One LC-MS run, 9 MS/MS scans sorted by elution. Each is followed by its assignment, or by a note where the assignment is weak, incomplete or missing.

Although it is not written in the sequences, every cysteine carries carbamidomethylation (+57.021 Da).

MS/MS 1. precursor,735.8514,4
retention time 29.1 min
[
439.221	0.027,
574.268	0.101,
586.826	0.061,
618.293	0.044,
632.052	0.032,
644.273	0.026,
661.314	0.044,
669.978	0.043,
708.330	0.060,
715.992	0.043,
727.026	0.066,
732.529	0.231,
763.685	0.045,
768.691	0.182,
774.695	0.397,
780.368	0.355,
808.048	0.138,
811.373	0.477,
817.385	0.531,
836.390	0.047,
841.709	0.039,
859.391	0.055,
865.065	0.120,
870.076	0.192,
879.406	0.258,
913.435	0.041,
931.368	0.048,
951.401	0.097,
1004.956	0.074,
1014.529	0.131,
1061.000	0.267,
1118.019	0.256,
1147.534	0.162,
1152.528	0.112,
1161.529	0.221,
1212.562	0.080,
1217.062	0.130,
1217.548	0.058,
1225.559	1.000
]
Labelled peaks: no ion series assigned
Best hit: none found

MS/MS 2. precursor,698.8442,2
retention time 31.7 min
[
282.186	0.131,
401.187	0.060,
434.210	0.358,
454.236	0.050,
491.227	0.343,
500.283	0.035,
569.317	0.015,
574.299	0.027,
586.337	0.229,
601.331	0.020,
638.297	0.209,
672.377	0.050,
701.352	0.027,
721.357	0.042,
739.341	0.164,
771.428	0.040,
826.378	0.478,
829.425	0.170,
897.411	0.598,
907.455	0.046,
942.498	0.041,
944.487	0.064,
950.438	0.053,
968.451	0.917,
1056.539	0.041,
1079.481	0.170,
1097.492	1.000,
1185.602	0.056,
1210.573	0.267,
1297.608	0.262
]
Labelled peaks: no ion series assigned
Best hit: unidentified

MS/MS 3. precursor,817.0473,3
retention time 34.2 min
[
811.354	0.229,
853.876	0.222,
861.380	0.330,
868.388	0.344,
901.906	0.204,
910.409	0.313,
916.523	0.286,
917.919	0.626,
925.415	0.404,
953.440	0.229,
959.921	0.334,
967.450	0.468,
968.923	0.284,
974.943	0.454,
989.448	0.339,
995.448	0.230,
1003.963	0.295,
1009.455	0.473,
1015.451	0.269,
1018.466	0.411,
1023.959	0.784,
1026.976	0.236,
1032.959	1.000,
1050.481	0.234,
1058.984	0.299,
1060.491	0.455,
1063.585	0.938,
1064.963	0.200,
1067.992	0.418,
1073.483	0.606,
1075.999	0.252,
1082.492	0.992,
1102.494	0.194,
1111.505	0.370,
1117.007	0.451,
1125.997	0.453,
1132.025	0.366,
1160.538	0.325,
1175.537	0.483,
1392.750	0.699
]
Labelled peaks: no ion series assigned
Best hit: no peptide assigned

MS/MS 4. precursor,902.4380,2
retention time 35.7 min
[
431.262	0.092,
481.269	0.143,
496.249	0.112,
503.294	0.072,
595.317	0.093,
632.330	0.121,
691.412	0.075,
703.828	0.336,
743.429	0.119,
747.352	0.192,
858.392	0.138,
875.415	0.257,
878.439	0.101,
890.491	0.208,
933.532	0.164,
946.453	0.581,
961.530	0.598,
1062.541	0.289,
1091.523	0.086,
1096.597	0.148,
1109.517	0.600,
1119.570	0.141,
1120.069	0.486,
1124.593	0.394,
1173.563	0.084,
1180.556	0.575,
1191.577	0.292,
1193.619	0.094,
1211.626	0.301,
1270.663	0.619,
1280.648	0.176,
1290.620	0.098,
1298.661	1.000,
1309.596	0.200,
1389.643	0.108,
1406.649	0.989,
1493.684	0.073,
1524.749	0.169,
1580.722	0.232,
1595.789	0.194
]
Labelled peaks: no ion series assigned
Best hit: none found

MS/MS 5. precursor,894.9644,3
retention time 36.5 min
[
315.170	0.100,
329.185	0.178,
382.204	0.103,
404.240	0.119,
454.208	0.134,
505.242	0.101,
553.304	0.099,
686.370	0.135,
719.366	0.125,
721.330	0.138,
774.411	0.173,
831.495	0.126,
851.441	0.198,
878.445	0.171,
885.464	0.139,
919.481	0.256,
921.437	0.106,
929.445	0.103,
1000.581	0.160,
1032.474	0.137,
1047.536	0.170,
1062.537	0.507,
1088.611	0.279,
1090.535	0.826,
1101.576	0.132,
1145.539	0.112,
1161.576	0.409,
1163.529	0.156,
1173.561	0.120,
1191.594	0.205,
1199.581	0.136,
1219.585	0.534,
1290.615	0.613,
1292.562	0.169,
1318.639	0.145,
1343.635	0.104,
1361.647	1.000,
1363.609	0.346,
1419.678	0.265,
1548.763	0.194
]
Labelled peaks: no ion series assigned
Best hit: unassigned

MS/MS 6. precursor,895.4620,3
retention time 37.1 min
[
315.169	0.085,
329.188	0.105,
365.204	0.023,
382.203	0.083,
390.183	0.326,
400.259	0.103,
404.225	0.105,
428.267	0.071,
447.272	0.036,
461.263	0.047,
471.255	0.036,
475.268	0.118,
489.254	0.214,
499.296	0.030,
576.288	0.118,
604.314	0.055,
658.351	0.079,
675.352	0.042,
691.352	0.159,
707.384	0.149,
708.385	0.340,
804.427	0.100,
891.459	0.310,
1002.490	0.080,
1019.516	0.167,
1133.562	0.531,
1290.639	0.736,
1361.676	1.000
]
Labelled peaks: no ion series assigned
Best hit: no peptide assigned

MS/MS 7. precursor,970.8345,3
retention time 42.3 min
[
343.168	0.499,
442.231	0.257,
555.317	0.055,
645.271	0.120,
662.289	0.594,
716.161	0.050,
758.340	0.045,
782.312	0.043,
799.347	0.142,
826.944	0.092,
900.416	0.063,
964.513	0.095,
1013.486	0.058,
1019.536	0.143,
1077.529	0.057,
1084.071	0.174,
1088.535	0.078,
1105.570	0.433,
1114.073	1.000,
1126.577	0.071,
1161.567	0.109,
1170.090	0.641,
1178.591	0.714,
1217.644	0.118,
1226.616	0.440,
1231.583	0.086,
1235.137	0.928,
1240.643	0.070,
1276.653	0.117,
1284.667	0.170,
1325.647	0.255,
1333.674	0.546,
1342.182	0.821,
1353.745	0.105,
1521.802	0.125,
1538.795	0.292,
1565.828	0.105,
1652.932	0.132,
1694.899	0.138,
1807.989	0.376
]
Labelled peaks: no ion series assigned
Best hit: unidentified

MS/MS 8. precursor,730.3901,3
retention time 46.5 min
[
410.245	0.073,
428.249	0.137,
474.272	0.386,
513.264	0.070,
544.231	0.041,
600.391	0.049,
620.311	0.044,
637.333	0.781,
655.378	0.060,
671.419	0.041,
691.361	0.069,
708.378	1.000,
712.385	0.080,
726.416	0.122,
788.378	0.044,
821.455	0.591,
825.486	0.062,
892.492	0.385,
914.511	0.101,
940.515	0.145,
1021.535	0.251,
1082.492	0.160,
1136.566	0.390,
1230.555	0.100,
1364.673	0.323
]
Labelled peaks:
410.245	b4-H2O
428.249	b4
474.272	y4
620.311	y5-NH3
637.333	y5
655.378	b6
726.416	b7
821.455	y7
825.486	b8
892.492	y8
940.515	b9
1021.535	y9
1136.566	y10
1364.673	y12
Best hit: INSILNAVDIDEALAYGLER
Probability: 0.99
Mods: none | Chemical formula: C96H157N25O33 | Calculated monoisotopic mass: 2188.1376 Da | Error: +5.0 ppm

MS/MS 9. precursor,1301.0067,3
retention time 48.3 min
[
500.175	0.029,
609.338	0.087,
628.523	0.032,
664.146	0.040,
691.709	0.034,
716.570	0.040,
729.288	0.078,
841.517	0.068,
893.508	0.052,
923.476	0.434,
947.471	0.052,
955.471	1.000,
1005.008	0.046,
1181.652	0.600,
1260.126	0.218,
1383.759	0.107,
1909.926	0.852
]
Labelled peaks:
841.517	y7
893.508	b9
923.476	y17-CH4SO²⁺
955.471	y17²⁺
1005.008	y18²⁺
1181.652	y10
1383.759	b13
1909.926	y17
Best hit: GVQPLLDAVVDYLPSPVEVPPM[Oxidation]NGTDPENPEITIIR
Probability: 0.60

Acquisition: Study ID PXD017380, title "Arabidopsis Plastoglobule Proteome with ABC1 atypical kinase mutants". The sample comes from Arabidopsis thaliana. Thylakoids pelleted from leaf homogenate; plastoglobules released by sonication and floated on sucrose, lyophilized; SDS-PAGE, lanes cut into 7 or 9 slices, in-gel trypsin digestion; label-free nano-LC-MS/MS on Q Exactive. The sample: strain: Col-0; time: 2.5 weeks growth; medium: soil, 16 hour photoperiod. Proteins were digested with trypsin. Acquired on Q Exactive.